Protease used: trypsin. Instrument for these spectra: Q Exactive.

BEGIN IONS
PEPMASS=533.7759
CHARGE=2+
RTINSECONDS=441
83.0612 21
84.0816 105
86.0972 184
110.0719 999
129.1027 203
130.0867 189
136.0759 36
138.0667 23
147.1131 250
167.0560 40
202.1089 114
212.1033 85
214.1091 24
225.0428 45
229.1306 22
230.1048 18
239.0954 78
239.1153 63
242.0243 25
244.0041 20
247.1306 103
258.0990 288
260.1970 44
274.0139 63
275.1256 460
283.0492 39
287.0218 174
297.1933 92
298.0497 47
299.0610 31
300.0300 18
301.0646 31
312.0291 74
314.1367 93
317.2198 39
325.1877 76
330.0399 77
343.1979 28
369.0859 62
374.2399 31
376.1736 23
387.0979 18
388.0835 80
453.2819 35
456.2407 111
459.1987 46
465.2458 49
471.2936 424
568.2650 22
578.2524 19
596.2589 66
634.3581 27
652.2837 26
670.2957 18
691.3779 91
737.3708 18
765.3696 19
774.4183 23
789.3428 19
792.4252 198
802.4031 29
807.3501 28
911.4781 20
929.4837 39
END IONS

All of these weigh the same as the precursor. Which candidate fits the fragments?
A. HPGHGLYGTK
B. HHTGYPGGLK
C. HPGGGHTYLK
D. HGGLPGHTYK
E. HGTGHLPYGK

Option B, HHTGYPGGLK.

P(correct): 99%
Annotation: 110.07 -> imm(H) | 275.13 -> b2 | 471.29 -> y5 | 147.11 -> y1 | 129.10 -> y1-H2O | 792.43 -> y8 | 130.09 -> y1-NH3 | 86.10 -> imm(L/I) | 456.24 -> y9-H2O^2+ | 84.08 -> imm(K-NH3) | 247.13 -> a2 | 691.38 -> y7 | 212.10 -> internal PGG | 325.19 -> internal PGGL | 596.26 -> b5 | 239.12 -> internal HT | 465.25 -> y9^2+ | 459.20 -> internal HTGY | 260.20 -> y2 | 317.22 -> y3 | 929.48 -> y9 | 136.08 -> imm(Y) | 374.24 -> y4 | 807.35 -> b8 | 634.36 -> y6 | 376.17 -> b3 | 774.42 -> y8-H2O | 568.27 -> a5 | 911.48 -> y9-H2O | 578.25 -> b5-H2O | 789.34 -> b8-H2O